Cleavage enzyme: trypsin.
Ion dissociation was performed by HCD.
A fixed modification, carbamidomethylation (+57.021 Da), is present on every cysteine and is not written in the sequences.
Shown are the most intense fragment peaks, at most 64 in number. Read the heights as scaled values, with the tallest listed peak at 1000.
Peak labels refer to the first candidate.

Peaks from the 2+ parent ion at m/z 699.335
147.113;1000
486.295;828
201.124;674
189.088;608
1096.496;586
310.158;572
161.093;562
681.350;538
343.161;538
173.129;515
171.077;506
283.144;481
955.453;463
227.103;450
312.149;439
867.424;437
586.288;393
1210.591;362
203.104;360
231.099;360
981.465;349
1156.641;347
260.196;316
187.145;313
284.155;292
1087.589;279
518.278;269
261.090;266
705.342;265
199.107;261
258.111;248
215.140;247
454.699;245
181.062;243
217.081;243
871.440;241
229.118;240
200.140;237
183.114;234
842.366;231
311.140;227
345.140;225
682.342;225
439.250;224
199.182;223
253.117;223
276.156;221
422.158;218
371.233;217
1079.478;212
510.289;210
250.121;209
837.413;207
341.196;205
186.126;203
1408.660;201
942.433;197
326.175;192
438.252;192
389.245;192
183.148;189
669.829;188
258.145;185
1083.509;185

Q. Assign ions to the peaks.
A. {"147.113": "y1 +K", "260.196": "y2 +I", "389.245": "y3 +E", "518.278": "y4 +E", "681.350": "y5 +Y", "867.424": "y6 +W", "981.465": "y7 +N", "1096.496": "y8 +D", "189.088": "b2 +ST", "371.233": "y3-H2O", "1079.478": "y8-NH3", "171.077": "b2-H2O", "284.155": "b3-H2O", "161.093": "a2", "343.161": "int LDN", "422.158": "int YEE"}

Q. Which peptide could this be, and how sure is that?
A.
#1 STLDNWYEEIK (almost certain, 99%)

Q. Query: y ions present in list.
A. y1, y2, y3, y4, y5, y6, y7 and y8.

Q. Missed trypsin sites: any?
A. Zero.